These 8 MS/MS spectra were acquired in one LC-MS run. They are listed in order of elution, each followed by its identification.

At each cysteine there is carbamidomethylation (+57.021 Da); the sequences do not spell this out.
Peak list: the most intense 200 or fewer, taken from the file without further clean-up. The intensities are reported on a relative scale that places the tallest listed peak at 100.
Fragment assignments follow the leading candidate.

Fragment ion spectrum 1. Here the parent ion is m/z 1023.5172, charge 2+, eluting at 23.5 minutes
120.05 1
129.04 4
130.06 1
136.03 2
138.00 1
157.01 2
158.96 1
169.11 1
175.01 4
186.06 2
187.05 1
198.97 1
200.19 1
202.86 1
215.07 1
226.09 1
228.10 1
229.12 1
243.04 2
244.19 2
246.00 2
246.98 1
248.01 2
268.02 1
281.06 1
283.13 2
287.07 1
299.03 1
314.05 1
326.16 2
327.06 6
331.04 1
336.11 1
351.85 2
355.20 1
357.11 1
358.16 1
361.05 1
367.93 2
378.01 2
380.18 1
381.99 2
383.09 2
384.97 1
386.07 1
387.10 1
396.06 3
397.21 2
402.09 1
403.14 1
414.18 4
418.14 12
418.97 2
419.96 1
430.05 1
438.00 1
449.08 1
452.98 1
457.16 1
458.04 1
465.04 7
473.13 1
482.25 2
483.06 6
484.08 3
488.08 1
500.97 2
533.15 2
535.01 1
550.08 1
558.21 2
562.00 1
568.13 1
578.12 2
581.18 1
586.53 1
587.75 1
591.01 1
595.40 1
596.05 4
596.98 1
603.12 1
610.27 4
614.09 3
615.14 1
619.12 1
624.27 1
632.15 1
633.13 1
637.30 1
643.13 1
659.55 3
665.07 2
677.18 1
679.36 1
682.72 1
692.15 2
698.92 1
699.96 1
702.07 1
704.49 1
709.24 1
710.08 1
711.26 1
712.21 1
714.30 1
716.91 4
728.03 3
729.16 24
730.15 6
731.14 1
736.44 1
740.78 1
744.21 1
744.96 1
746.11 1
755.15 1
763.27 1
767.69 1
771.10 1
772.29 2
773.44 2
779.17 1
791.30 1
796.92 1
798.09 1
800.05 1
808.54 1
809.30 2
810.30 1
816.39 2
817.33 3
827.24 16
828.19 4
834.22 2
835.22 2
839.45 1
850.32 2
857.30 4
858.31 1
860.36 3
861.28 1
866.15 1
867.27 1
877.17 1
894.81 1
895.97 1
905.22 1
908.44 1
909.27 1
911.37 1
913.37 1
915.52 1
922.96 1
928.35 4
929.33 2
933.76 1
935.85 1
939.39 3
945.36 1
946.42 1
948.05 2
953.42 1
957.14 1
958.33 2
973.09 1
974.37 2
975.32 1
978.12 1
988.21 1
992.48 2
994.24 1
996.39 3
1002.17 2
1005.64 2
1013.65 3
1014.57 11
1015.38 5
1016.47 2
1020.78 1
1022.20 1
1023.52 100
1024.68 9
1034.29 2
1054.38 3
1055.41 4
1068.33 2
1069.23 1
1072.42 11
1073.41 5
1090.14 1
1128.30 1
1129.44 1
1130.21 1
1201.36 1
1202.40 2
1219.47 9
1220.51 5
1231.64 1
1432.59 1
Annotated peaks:
175.01 y1
246.00 y2
418.14 y4
533.15 y5
632.15 y6
729.16 y7
857.30 y8
928.35 y9
1015.38 y10
1072.42 y11
1219.47 y12
610.27 y12++
1432.59 y14
716.91 y14++
773.44 y15++
817.33 y16++
860.36 y17++
939.39 y19++
327.06 b4
500.97 b6
614.09 b7
728.03 b8
827.24 b9
974.37 b10
157.01 y1-H2O
1054.38 y11-H2O
1055.41 y11-NH3
396.06 b5-H2O
483.06 b6-H2O
596.05 b7-H2O
809.30 b9-H2O
1014.57 p-H2O++
418.97 y4 iso1
596.98 b7-H2O iso1
615.14 b7 iso1
730.15 y7 iso1
828.19 b9 iso1
858.31 y8 iso1
929.33 y9 iso1
1016.47 y10 iso1
1073.41 y11 iso1
1220.51 y12 iso1
Ranked matches:
1. [-17.0265]-QGGTSSLNVFGSAKPVDTAAR (prob. 99%)

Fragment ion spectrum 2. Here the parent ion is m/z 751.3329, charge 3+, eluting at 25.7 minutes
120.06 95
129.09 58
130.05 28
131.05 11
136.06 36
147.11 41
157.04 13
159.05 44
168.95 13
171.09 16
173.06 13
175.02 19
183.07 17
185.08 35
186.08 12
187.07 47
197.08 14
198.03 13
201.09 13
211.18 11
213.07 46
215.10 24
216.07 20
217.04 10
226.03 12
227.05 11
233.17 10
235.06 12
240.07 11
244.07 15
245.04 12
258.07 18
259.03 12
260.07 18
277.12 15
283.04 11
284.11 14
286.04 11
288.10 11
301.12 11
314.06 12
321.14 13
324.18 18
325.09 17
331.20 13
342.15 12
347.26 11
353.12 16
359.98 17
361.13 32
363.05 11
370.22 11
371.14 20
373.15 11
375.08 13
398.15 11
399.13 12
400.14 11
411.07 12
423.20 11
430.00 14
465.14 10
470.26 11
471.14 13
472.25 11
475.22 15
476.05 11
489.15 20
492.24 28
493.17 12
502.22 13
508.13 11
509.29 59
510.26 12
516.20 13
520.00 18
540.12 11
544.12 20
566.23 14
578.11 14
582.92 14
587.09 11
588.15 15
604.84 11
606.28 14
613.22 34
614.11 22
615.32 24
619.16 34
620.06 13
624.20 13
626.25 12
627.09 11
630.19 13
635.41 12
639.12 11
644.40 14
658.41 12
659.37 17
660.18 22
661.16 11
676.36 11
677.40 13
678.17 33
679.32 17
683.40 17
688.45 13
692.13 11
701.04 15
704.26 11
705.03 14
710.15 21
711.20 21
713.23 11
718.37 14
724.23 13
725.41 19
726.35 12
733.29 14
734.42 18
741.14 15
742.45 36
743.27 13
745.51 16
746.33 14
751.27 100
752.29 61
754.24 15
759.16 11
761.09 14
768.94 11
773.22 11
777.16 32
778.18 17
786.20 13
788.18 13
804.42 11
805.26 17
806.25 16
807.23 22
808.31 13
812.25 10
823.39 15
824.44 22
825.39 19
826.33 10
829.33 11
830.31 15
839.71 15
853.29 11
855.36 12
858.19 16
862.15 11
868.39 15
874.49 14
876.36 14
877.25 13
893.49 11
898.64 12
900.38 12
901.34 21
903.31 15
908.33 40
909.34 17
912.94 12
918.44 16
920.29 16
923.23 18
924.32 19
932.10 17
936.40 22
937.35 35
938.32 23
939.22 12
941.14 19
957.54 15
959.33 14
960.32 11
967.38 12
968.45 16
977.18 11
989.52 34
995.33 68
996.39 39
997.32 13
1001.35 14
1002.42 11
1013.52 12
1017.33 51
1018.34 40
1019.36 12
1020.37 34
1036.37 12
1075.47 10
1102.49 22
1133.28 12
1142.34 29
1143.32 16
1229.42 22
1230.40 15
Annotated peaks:
147.11 y1
423.20 y3
619.16 y5
805.26 y7
920.29 y8
1017.33 y9
509.29 y9++
1229.42 y11
615.32 y11++
824.44 y15++
235.06 b2
777.16 b10
129.09 y1-H2O
120.06 Imm-F
620.06 y5 iso1
778.18 b10 iso1
1018.34 y9 iso1
1230.40 y11 iso1
Ranked matches:
1. SM[+15.9949]GGGAGAGDVFPDPDGEPVEFK (prob. 90%)

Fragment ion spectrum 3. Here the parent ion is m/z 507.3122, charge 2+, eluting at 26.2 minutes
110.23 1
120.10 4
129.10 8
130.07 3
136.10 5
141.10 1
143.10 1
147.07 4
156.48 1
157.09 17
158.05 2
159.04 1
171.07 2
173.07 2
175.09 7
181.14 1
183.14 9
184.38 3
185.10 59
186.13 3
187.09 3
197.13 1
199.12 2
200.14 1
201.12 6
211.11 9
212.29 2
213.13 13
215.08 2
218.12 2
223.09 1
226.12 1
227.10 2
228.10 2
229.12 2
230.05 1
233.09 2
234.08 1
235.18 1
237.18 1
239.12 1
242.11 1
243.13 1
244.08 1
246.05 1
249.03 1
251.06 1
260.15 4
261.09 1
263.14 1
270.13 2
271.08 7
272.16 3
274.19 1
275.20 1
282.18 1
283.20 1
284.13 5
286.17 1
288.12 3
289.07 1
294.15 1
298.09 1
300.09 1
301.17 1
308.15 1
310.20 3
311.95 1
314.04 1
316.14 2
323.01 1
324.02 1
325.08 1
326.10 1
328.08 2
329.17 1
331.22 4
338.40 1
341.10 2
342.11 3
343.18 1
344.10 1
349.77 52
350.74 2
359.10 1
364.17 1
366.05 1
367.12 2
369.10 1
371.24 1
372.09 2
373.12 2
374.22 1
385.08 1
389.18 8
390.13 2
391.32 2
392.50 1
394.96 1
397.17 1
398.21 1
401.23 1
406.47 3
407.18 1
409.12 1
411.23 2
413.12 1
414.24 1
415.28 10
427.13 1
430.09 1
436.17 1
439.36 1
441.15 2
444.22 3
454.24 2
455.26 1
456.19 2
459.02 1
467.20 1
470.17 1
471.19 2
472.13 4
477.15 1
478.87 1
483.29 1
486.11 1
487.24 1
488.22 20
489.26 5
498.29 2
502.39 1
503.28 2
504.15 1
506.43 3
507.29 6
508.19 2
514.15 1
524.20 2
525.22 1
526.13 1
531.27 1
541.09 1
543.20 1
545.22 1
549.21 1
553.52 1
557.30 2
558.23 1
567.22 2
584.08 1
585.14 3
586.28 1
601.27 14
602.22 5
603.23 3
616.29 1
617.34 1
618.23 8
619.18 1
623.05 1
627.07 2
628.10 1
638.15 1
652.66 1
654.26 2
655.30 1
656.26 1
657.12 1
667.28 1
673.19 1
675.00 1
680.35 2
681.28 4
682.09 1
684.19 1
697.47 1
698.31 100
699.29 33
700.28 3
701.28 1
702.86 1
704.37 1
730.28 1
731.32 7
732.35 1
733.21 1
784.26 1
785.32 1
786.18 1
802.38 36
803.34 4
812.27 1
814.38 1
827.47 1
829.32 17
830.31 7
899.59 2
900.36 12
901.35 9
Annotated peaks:
175.09 y1
389.18 y3
488.22 y4
601.27 y5
698.31 y6
349.77 y6++
829.32 y7
415.28 y7++
900.36 y8
185.10 b2
316.14 b3
271.08 y2-NH3
681.28 y6-NH3
157.09 a2 or y1-H2O
390.13 y3 iso1
489.26 y4 iso1
602.22 y5 iso1
682.09 y6-NH3 iso1
699.29 y6 iso1
830.31 y7 iso1
Ranked matches:
1. LAMPLVTLR (prob. 99%)

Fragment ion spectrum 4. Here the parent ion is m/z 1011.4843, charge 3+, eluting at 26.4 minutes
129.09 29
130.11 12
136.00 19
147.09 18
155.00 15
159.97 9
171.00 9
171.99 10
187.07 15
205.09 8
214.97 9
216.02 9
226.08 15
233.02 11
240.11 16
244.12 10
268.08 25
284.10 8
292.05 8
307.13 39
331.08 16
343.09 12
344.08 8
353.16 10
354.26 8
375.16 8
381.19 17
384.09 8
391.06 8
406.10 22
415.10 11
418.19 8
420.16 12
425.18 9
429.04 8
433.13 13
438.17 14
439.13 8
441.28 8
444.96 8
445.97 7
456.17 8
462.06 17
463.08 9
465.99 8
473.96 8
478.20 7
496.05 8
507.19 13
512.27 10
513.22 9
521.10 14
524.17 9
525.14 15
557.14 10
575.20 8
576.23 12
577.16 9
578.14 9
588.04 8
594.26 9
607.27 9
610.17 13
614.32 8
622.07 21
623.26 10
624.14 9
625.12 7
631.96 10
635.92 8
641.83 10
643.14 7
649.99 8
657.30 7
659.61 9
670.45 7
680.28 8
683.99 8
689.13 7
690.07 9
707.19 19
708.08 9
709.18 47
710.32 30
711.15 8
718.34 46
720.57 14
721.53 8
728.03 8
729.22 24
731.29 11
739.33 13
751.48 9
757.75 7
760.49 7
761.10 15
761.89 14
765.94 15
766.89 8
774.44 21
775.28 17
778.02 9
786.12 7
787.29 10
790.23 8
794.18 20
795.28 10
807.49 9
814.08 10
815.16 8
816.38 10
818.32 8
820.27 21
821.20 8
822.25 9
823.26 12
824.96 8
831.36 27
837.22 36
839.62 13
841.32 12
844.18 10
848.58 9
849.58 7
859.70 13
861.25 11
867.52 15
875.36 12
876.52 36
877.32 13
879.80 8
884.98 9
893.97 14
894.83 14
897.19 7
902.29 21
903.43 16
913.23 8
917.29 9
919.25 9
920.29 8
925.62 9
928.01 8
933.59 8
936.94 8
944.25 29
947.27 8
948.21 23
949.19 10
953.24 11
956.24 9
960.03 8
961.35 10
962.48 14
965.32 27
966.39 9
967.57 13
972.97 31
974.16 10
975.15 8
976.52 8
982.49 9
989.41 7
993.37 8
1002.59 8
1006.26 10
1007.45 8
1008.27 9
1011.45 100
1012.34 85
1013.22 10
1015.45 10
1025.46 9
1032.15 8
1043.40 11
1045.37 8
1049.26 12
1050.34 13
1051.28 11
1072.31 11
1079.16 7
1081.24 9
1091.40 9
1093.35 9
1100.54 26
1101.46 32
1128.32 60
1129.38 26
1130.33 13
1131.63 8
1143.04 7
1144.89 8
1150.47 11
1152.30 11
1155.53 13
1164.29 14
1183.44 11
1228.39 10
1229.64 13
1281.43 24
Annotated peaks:
147.09 y1
307.13 y2
406.10 y3
521.10 y4
622.07 y5
709.18 y6
837.22 y7
965.32 y8
1128.32 y9
876.52 y16++
976.52 y18++
1229.64 y22++
820.27 y22+++
233.02 b2
462.06 b4
575.20 b5
944.25 b8
1281.43 b11
718.34 b13++
831.36 b15++
214.97 b2-H2O
557.14 b5-H2O
136.00 Imm-Y
623.26 y5 iso1
966.39 y8 iso1
1129.38 y9 iso1
Ranked matches:
1. MTNDLLQQHAEPGLLGSVYQQSTDVCK (prob. 99%)

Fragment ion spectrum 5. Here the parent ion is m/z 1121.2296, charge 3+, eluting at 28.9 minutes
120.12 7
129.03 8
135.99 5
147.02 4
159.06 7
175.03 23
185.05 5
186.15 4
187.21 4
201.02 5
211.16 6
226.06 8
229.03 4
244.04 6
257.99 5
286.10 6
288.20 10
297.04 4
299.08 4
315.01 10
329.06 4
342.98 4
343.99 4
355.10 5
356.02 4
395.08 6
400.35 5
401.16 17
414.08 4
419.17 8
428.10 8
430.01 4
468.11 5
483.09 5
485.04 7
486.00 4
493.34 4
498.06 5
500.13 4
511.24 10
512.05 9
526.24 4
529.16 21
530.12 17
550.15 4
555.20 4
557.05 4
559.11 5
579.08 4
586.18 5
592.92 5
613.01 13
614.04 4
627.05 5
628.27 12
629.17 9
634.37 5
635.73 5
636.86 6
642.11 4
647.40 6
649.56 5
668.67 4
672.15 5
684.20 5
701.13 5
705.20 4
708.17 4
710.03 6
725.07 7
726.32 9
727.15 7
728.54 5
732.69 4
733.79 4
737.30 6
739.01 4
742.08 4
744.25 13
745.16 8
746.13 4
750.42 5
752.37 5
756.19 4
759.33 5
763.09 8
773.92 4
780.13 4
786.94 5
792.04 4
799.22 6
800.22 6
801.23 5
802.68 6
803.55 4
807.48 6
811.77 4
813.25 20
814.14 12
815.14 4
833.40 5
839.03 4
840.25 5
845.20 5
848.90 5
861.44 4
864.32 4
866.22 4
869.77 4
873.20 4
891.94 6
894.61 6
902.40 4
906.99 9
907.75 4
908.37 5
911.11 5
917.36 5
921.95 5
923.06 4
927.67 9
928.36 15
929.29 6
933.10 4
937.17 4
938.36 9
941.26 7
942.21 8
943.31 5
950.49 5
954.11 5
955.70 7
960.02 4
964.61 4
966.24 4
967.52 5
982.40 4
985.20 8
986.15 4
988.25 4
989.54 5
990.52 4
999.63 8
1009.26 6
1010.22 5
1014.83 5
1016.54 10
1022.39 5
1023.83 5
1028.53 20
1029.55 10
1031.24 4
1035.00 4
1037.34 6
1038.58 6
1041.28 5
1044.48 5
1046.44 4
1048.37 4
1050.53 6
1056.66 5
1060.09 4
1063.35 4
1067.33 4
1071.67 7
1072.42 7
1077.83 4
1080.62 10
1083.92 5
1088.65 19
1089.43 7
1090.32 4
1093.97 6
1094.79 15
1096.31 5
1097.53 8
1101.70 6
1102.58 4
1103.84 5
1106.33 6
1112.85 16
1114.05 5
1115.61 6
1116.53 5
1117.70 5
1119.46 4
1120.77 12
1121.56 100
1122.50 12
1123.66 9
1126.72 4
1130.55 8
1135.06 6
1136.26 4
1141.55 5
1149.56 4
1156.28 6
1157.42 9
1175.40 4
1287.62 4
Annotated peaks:
175.03 y1
288.20 y2
401.16 y3
628.27 y5
813.25 y7
1028.53 y9
1287.62 y11
244.04 b3
315.01 b4
428.10 b5
744.25 b8
928.36 b10
511.24 y4-H2O
297.04 b4-H2O
529.16 b6 or y4
159.06 Imm-W
814.14 y7 iso1
929.29 b10 iso1
1029.55 y9 iso1
Ranked matches:
1. SGVALTSQPSSAVISSSNSGAWMQSQGQVQLIR (prob. 99%)

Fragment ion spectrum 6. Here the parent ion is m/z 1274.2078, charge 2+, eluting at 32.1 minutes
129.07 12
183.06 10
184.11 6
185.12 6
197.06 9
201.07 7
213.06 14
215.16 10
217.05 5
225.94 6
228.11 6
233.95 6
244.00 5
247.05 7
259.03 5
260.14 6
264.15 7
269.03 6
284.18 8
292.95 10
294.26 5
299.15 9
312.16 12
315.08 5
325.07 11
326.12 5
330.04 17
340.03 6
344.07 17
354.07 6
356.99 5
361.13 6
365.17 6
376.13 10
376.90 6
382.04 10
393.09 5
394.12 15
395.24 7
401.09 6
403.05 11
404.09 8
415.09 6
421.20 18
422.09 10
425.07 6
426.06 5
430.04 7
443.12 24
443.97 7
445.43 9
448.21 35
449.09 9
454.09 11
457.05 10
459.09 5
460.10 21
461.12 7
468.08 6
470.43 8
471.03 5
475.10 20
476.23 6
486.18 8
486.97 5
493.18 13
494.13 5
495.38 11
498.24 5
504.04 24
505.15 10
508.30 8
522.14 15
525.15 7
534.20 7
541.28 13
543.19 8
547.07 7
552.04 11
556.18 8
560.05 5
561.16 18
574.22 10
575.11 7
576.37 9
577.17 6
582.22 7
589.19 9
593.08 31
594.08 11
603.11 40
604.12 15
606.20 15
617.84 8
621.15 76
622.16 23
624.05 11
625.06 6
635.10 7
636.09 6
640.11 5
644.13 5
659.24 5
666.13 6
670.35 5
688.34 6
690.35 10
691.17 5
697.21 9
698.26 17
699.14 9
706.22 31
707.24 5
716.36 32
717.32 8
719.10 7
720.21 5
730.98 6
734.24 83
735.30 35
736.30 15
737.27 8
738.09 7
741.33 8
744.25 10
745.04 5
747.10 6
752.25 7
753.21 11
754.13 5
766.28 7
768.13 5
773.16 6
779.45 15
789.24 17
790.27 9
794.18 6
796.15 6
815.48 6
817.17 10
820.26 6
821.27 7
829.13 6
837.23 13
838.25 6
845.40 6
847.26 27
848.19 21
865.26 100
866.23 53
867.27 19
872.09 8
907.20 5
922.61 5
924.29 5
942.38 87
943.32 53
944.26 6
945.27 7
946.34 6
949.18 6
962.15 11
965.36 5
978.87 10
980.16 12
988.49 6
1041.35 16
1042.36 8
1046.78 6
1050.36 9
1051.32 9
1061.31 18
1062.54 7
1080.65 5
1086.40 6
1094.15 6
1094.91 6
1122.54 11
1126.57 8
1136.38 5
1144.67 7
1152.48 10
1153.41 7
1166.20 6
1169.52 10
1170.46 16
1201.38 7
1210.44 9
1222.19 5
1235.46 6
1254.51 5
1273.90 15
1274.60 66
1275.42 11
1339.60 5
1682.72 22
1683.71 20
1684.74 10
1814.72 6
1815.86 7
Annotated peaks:
260.14 y2
361.13 y3
448.21 y4
561.16 y5
698.26 y6
845.40 y7
942.38 y8
1041.35 y9
1169.52 y10
1339.60 y12
1682.72 y15
421.20 b3
522.14 b4
621.15 b5
734.24 b6
865.26 b7
1061.31 b9
344.07 y3-NH3
543.19 y5-H2O
1152.48 y10-NH3
403.05 b3-H2O
504.04 b4-H2O
603.11 b5-H2O
716.36 b6-H2O
847.26 b7-H2O
945.27 b8-NH3
393.09 a3
593.08 a5
706.22 a6
837.23 a7
449.09 y4 iso1
622.16 b5 iso1
699.14 y6 iso1
735.30 b6 iso1
866.23 b7 iso1
943.32 y8 iso1
1042.36 y9 iso1
1153.41 y10-NH3 iso1
1683.71 y15 iso1
Ranked matches:
1. KYETVIMPVFGIQVPFHISTIK (prob. 99%)

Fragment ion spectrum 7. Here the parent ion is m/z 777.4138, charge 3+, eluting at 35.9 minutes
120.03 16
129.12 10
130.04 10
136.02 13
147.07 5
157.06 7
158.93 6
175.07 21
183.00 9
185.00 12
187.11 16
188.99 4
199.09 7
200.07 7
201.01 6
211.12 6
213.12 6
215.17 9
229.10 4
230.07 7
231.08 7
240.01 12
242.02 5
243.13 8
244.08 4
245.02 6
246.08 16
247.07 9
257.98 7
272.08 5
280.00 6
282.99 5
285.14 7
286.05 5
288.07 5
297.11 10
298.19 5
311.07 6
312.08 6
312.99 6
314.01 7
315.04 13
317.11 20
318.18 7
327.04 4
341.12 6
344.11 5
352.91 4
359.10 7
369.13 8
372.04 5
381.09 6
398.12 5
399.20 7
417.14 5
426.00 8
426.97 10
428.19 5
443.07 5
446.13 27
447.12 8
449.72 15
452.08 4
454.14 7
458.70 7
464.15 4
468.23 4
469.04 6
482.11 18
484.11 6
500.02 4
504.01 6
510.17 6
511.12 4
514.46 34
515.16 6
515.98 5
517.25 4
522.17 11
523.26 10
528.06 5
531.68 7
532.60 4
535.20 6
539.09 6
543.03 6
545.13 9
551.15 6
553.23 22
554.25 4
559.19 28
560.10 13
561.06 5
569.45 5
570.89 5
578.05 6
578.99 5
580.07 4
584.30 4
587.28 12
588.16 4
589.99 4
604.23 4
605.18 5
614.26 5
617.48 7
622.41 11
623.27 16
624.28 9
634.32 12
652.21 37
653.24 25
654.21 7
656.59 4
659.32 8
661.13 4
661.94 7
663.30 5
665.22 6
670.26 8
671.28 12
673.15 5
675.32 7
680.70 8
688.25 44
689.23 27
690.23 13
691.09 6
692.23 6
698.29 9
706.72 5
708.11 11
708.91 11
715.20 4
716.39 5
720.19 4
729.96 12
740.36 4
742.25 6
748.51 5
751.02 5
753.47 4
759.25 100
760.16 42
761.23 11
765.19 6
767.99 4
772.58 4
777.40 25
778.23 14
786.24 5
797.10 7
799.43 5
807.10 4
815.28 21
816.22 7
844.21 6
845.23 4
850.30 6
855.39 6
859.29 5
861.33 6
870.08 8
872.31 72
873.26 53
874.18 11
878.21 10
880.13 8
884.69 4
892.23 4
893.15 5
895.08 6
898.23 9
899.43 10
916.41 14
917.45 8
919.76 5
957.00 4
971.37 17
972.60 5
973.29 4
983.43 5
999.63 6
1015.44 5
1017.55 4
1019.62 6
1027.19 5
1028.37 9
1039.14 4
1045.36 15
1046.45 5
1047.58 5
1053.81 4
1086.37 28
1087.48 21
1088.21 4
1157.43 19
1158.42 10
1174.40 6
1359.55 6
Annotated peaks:
175.07 y1
246.08 y2
317.11 y3
446.13 y4
559.19 y5
688.25 y6
759.25 y7
872.31 y8
971.37 y9
1086.37 y10
1157.43 y11
369.13 b4
482.11 b5
553.23 b6
652.21 b7
815.28 b8
916.41 b9
1045.36 b10
587.28 b11++
1359.55 b13
680.70 b13++
729.96 b14++
670.26 y6-H2O
464.15 b5-H2O
634.32 y12-H2O++ or b7-H2O
671.28 b13-H2O++ or y6-NH3
136.02 Imm-Y
447.12 y4 iso1
554.25 b6 iso1
560.10 y5 iso1
760.16 y7 iso1
816.22 b8 iso1
917.45 b9 iso1
1046.45 b10 iso1
1087.48 y10 iso1
1158.42 y11 iso1
Ranked matches:
1. TPIGLAVYTEQADVLAELEAAR (prob. 98%)

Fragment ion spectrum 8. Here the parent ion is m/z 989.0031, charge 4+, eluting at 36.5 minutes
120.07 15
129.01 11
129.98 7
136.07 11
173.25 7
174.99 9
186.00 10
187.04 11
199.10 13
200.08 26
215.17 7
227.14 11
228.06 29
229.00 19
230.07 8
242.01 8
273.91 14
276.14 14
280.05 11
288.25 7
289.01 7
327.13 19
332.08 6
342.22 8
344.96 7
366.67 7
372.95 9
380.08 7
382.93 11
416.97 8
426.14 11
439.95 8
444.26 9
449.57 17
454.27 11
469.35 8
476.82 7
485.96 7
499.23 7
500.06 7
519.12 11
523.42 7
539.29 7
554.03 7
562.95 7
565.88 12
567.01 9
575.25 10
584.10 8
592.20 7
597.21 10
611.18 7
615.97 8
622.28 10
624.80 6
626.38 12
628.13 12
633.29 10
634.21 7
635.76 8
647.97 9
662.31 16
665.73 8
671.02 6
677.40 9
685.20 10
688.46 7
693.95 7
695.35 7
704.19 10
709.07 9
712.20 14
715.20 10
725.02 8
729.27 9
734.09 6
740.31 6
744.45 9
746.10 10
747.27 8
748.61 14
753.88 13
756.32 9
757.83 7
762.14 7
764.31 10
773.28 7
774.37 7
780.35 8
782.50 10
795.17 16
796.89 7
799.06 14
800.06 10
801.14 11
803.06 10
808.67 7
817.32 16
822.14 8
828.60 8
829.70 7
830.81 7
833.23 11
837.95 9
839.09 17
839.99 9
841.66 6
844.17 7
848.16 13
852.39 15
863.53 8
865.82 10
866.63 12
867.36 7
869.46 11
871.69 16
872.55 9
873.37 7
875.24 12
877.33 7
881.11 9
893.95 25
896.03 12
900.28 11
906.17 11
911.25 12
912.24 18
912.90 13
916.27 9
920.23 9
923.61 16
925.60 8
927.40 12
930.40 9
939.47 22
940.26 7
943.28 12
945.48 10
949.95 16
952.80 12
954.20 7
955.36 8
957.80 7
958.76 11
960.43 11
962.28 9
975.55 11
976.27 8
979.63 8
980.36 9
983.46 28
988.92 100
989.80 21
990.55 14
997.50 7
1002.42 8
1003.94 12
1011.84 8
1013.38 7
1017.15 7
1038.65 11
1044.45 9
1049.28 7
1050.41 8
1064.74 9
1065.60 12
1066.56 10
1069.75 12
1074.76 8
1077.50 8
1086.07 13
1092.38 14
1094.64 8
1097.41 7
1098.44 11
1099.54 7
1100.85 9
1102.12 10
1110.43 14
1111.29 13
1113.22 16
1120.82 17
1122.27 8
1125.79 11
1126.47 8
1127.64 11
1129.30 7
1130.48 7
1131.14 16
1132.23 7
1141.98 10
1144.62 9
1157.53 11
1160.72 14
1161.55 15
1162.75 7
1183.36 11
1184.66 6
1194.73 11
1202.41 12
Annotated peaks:
174.99 y1
288.25 y2
1160.72 y21++
228.06 b2
327.13 b3
200.08 a2
120.07 Imm-F
Ranked matches:
1. NLVGSQFFLTLGENLTSLDGNHCVIGEVVEGHEVLR (prob. 90%)

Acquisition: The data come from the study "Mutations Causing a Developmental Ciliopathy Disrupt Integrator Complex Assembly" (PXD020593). Species listed for the study: Drosophila melanogaster and Homo sapiens. Recorded for this sample: strain: S2. Protease for the digest: trypsin. Instrument | Orbitrap Fusion. The fragment scans are low resolution (about ±0.5 m/z).